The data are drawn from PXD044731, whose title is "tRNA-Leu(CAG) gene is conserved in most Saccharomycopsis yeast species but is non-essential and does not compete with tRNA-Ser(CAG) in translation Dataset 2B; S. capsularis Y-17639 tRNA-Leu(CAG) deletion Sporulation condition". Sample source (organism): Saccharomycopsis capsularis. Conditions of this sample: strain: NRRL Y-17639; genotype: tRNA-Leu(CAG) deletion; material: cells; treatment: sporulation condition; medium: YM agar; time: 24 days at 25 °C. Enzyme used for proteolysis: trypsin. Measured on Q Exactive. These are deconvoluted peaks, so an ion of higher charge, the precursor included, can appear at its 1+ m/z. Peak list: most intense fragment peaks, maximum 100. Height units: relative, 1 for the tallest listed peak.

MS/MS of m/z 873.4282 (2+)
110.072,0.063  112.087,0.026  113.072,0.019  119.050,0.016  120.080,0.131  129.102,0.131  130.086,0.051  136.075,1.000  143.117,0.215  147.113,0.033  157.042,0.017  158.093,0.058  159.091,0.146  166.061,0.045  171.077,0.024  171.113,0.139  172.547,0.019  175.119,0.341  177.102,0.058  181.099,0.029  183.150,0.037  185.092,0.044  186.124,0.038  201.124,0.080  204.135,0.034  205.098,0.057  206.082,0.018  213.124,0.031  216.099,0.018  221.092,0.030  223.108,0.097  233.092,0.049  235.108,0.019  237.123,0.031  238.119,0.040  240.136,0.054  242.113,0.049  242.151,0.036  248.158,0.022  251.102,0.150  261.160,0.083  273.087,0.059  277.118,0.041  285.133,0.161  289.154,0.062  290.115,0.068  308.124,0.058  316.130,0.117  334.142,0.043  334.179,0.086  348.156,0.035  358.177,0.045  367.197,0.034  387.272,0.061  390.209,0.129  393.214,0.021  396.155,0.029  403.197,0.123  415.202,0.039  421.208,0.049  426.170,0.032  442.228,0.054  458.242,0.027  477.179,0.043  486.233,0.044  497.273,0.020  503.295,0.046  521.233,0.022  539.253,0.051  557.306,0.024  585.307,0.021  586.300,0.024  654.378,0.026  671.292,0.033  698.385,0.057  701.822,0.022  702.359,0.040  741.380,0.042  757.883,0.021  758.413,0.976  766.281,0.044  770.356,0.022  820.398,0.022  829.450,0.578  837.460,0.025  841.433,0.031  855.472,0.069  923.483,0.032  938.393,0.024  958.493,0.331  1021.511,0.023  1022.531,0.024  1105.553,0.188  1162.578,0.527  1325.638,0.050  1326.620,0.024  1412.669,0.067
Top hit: GIYSYGFEAPSAIQSR 0.99
Chemical formula: C79H116N20O25 | Error: -0.1 ppm | Residues whose order the peaks leave open: G1-I2, P10-A12, Q14-S15
Fragment ions:
136.075 immonium Y
758.413 y(7)
829.450 y(8)
1162.578 y(11)
175.119 y(1)
958.493 y(9)
143.117 a(2)
1105.553 y(10)
251.102 int(YS)
171.113 b(2)
120.080 immonium F
390.209 y(3)
403.197 b(4)-H2O
316.130 int(GFE-H2O)
223.108 int(YS-CO)
334.179 b(3)
290.115 int(SYG-H2O)
1412.669 y(13)
177.102 int(GF-CO)
158.093 y(1)-NH3
308.124 int(SYG)
205.098 int(GF)
1325.638 y(12)
233.092 int(YS-H2O)
421.208 b(4)
503.295 y(4)
185.092 int(PS)
334.142 int(GFE)
741.380 y(7)-NH3
277.118 int(FE)
242.151 int(IQ)
348.156 int(FEA)
221.092 int(YG)
112.087 immonium R-NH3
557.306 y(5)-NH3
770.356 b(7)-H2O
393.214 a(4)
497.273 int(PSAIQ)
216.099 int(QS)